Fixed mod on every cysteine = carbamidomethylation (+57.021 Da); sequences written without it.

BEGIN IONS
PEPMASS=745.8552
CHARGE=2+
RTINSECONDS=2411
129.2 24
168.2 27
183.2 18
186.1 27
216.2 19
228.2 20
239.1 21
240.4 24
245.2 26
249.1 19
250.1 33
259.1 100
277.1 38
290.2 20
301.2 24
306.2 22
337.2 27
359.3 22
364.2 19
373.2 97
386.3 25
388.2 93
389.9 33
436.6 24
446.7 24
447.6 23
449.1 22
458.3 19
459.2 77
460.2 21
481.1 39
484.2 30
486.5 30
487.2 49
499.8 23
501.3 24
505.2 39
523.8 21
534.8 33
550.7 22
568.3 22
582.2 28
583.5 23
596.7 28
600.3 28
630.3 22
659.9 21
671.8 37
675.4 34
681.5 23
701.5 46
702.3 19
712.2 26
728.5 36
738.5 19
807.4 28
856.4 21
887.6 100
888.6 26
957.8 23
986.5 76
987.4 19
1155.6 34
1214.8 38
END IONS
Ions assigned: 373.2: y3 +PEK, 501.3: y4 +Q, 600.3: y5 +V, 701.5: y6 +T, 887.6: y8 +DA, 986.5: y9 +V, 1214.8: y11 +EV, 681.5: y12++ +M[+15.9949], 277.1: b2 +EM[+15.9949], 505.2: b4 +EV, 129.2: y1-H2O, 484.2: y4-NH3, 259.1: b2-H2O, 388.2: b3-H2O, 487.2: b4-H2O, 249.1: a2, 702.3: y6 13C, 888.6: y8 13C, 987.4: y9 13C
Sequences that fit:
1. EM[+15.9949]EVVDATVQPEK	99%
Modifications: oxidation on M2 | Matched intensity: 43% | Cleavages seen: 8 of 12 | Precursor neutral mass: 1489.696 Da | Order taken from the database: E3-V4, D6-A7, P11-K13

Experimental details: Digestion of the proteins employed trypsin. The peptide ions were fragmented by HCD. Fragment masses are of low resolution, good to about 0.5 m/z.